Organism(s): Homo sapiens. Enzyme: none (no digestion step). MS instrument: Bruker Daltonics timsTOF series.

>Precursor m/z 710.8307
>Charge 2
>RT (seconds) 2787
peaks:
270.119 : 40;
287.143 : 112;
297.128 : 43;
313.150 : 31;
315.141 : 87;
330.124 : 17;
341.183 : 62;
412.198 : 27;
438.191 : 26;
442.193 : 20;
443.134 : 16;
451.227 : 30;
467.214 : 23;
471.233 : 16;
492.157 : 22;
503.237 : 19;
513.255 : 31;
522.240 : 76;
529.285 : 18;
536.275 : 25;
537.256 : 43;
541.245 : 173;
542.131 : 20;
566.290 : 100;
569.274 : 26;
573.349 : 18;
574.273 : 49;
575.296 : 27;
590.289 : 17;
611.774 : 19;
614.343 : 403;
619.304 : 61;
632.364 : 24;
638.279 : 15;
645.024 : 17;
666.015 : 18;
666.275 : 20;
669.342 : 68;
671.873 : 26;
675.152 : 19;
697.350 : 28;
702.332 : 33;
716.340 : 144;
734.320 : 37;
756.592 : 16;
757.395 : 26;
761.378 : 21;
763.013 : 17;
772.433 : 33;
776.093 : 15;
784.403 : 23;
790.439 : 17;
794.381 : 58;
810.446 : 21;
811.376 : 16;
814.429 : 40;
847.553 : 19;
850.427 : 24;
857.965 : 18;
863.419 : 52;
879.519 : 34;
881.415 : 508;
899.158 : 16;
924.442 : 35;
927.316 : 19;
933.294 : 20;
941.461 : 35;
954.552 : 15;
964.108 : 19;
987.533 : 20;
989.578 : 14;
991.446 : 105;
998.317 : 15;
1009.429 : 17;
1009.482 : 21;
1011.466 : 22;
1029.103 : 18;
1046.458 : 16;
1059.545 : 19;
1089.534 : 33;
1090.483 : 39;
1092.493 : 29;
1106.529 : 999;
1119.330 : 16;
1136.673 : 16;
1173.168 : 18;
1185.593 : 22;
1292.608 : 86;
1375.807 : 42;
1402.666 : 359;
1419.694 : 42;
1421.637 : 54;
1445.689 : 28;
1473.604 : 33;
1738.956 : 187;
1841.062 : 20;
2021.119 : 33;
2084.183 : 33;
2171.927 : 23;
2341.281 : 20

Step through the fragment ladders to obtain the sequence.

The precursor sits at m/z 710.8307 with charge 2+, so the neutral mass is 1419.647 Da.

The y-ion series, read from the C-terminus, with a start of 19.018 (water plus a proton):
y2 313.150: +294.132 = perhaps F + F
y4 541.245: +228.095 = possibly D + L/I, or E + V, or M + P, or N + N
y5 669.342: +128.097 = K
y7 881.415: +212.073 = possibly D + P
y8 1009.482: +128.067 = Q
y9 1106.529: +97.047 = P
y10 1292.608: +186.079 = W
End of the y ladder to MH+: 128.05 = Q

Reading the b ions from the N-terminus, with a proton (1.007) as the start:
b2 315.141: +314.134 = possibly Q + W
b3 412.198: +97.057 = P

Together the steps give QWPQ[212.073 Da]K[228.095 Da][294.132 Da], with each open stretch written as its mass.

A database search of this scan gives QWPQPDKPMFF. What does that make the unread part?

- PD: calculated 212.080, observed 212.073
- PM: calculated 228.093, observed 228.095
- FF: calculated 294.137, observed 294.132
Calculated mass 1419.665 Da; observed 1419.647 Da.

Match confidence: 99%
Peak annotations: y2 313.150, y4 541.245, y5 669.342, y7 881.415, y8 1009.482, y9 1106.529, y10 1292.608, b2 315.141, b3 412.198, y8-H2O 991.446, y10-NH3++ 638.279, b2-H2O 297.128, b4-H2O 522.240, b5-H2O 619.304, b6-H2O 734.320, b7-NH3 863.419, b9-H2O 1090.483, a2 287.143, prec-NH3++ 702.332, int(PDK) 341.183, int(PQPD) 438.191, int(PQPDK) 566.290, int(PDKPM) 569.274, int(PDKPMF) 716.340